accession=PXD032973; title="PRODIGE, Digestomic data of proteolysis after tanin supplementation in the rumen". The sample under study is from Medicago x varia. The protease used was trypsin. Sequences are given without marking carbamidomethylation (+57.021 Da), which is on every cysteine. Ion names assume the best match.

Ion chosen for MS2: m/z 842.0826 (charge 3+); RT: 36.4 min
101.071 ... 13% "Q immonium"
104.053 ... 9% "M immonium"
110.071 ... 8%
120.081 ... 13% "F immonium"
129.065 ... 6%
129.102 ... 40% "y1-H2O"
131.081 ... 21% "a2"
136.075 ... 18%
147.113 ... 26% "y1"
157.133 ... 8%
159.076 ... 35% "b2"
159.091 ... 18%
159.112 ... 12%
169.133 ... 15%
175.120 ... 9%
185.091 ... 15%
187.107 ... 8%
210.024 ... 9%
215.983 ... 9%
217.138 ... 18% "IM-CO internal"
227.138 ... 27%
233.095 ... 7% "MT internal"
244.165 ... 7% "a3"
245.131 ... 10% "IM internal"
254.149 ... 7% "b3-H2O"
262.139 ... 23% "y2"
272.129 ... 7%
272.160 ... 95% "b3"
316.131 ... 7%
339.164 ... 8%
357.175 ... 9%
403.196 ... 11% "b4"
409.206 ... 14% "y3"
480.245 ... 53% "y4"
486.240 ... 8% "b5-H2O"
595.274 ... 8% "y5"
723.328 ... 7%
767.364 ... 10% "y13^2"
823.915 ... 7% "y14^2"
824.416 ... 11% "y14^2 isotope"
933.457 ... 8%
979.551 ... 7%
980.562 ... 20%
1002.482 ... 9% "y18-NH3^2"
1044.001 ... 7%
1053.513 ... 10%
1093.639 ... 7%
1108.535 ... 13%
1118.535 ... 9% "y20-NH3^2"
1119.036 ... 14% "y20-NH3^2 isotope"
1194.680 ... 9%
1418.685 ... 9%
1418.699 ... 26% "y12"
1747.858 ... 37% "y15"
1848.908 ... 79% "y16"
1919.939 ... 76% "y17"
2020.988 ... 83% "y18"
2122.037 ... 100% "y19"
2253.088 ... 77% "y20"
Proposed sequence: SAIMTTATTLDNTNQPIRDAFDK (prob. 98%)
Mods: none
Theoretical neutral mass: 2523.2275 Da
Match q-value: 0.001
Order not fixed by the main ion series: S1-A2, N12-R18